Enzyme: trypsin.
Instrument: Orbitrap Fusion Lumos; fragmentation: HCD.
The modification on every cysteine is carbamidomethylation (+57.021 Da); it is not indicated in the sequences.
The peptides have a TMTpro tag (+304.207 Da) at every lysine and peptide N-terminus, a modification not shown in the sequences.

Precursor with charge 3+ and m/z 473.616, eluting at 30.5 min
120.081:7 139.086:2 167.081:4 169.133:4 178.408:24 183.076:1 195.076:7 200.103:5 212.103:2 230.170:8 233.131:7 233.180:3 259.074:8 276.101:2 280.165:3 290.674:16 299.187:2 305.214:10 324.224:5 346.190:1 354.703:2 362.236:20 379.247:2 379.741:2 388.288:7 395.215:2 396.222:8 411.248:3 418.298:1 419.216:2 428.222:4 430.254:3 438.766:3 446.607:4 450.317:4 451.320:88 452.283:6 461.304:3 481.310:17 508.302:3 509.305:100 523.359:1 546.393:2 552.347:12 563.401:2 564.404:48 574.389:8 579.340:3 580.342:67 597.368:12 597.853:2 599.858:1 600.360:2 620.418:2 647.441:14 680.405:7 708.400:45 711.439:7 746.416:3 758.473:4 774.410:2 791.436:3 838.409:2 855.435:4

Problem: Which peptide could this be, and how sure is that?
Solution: {"GFAQM[Oxidation]LK": "99%"}

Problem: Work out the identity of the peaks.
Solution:
120.081  imm(F)
200.103  internal AQ
276.101  internal QM[Oxidation]
305.214  tag ion
362.236  b1
451.320  y1
452.283  p-CH4SO^3
481.310  a2
509.305  b2
546.393  y2-H2O
552.347  a3
564.404  y2
580.342  b3
647.441  y3-CH4SO
680.405  a4
708.400  b4
711.439  y3
791.436  b5-CH4SO
838.409  b5-NH3
855.435  b5

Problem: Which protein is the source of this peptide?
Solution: T-complex protein 1 subunit theta (CCT8, P50990), residues 10 to 16.

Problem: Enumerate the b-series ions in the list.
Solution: b1, b2, b3, b4 and b5.

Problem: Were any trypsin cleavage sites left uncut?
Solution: Missed sites: 0.

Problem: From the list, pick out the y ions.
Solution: y1, y2 and y3.